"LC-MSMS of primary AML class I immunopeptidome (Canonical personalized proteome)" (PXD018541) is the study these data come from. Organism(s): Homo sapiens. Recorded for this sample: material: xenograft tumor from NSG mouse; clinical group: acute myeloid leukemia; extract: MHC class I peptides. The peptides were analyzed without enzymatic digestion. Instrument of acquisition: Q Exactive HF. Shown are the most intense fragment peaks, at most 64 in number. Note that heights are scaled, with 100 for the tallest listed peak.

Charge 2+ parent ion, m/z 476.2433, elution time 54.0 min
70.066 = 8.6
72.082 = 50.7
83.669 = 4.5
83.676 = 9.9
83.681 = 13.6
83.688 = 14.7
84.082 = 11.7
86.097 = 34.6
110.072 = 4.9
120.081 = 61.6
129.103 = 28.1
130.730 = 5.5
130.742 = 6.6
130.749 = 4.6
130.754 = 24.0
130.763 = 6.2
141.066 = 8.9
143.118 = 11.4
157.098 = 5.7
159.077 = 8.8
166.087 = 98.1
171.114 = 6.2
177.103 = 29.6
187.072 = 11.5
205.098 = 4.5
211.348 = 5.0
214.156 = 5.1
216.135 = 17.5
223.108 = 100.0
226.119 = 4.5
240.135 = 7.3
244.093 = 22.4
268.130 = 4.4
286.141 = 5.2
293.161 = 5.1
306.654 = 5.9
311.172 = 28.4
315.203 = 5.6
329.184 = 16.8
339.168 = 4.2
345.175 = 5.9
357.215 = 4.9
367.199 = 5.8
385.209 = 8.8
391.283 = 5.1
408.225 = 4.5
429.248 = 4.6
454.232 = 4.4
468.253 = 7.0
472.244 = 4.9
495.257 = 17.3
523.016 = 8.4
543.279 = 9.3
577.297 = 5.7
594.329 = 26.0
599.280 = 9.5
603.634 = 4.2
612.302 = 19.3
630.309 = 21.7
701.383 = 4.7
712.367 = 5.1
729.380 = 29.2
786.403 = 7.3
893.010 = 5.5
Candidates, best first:
* KESPTSVGF (almost certain)
Modified residues: none; Monoisotopic mass: 950.4709 Da; Precursor mass error: +1.2 ppm; Bond coverage: 5 of 8; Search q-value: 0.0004; Stretches of unproven order: K1-S3, P4-T5
Assignments:
m/z 166.087: y1 +F
m/z 223.108: y2 +G
m/z 345.175: b3 +KES
m/z 543.279: b5 +PT
m/z 630.309: b6 +S
m/z 729.380: b7 +V
m/z 786.403: b8 +G
m/z 205.098: y2-H2O
m/z 240.135: b2-H2O
m/z 612.302: b6-H2O
m/z 306.654: b6-H2O^2+
m/z 701.383: a7
m/z 129.103: internal VG-CO
m/z 157.098: internal VG
m/z 268.130: internal SPT-H2O
m/z 286.141: internal SPT
m/z 385.209: internal PTSV
m/z 70.066: immonium P
m/z 72.082: immonium V
m/z 84.082: immonium K-NH3
m/z 120.081: immonium F